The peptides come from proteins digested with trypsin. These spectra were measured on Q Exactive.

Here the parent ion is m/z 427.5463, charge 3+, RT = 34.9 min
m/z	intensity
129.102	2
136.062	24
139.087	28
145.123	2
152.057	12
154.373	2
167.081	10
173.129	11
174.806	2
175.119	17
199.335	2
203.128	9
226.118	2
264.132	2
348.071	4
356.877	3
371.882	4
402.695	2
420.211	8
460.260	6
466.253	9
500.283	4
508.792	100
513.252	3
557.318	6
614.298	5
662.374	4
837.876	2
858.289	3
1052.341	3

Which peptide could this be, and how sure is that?
S[+79.9663]PPTRPVPGHR (confident, 99%)

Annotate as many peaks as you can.
175.119 -> y1 | 466.253 -> y4 | 662.374 -> y6 | 460.260 -> y8++ | 508.792 -> y9++ | 557.318 -> y10++ | 371.882 -> y10+++ | 500.283 -> y9-NH3++ | 167.081 -> b2-H3PO4 | 264.132 -> b3-H3PO4